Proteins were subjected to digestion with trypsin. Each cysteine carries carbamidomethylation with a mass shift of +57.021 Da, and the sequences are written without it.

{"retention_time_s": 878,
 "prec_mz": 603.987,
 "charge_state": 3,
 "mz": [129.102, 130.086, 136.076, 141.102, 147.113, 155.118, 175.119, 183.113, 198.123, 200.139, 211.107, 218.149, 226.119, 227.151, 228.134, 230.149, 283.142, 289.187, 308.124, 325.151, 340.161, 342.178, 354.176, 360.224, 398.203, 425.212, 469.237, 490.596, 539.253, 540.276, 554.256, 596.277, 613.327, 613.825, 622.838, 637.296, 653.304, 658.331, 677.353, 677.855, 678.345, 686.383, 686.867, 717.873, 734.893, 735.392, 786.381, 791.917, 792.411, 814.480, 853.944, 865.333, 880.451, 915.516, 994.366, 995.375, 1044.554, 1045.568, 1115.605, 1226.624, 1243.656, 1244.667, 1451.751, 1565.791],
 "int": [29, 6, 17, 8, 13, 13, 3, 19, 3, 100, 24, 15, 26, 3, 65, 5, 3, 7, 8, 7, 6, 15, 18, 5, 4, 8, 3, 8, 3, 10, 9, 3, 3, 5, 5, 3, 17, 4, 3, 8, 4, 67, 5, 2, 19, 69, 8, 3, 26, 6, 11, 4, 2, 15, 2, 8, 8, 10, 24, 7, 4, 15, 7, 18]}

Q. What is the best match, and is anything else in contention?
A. NLNPQQAETKPSAAAAAK
Estimated probability: 0.99

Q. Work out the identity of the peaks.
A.
y1: 147.113
y2: 218.149
y3: 289.187
y4: 360.224
y8: 686.383
y9: 814.480
y10: 915.516
y12: 1115.605
y13: 1243.656
y15 2+: 734.893
y16 2+: 791.917
b2: 228.134
b3: 342.178
y1-H2O: 129.102
y1-NH3: 130.086
y13-NH3: 1226.624
y13-H2O 2+: 613.327
y13-NH3 2+: 613.825
y14-H2O 2+: 677.353
y14-NH3 2+: 677.855
y15-NH3: 1451.751
y16-NH3: 1565.791
b2-NH3: 211.107
b3-NH3: 325.151
a2: 200.139
int PQ-CO: 198.123
int PQ: 226.119
int TK: 230.149
int NPQ: 340.161
int PQQ: 354.176
int PSAAA: 398.203
int PQQA: 425.212
int PSAAAA: 469.237
int PQQAE: 554.256

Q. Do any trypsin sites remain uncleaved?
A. None present.

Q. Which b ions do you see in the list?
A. b2 and b3.

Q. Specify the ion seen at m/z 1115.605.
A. m/z 1115.605 is due to y12, that is, the last 12 residues (AETKPSAAAAAK), charge 1+.

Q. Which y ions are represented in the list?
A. y1, y2, y3, y4, y8, y9, y10, y12, y13, y15 and y16.